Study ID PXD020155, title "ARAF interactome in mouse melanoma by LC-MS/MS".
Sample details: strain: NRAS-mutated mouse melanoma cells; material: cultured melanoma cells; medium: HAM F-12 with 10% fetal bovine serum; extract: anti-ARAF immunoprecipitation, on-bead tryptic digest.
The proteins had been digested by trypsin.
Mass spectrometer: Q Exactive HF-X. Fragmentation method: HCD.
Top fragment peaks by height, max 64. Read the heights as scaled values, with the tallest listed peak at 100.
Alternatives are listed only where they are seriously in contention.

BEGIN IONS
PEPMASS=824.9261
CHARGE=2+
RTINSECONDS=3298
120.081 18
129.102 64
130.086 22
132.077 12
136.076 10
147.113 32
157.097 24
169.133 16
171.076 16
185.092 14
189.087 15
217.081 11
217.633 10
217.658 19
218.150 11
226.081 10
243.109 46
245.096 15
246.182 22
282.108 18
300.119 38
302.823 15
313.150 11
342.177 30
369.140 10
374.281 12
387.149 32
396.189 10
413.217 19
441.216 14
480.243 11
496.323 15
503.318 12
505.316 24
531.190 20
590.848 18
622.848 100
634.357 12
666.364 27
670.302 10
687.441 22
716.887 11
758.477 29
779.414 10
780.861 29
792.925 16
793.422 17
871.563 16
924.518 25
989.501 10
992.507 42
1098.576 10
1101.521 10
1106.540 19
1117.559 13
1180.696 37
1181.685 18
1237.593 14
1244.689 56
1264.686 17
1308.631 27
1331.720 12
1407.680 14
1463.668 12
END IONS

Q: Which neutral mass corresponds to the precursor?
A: 1647.838 Da, which is the difference m/z − 1.00728 multiplied by 2.

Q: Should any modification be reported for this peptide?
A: Yes, it has oxidation on M6.

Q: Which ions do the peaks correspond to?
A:
147.113  y1+ +K
246.182  y2+ +V
374.281  y3+ +K
503.318  y4+ +E
687.441  y6+ +AL
758.477  y7+ +A
871.563  y8+ +L
1244.689  y11+ +PM(+15.99)E
622.848  y11++
1331.720  y12+ +S
666.364  y12++
716.887  y13++ +T
217.081  b2+ +DT
129.102  y1-H2O+
130.086  y1-NH3+
1180.696  y11-CH4SO+
590.848  y11-CH4SO++
300.119  b3-H2O+
387.149  b4-H2O+
189.087  a2+
792.925  precursor-CH4SO++
793.422  precursor-CH4SO++ 13C

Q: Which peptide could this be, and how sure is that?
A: DTTSPM(+15.99)ELAALEKVK
Confidence: 0.99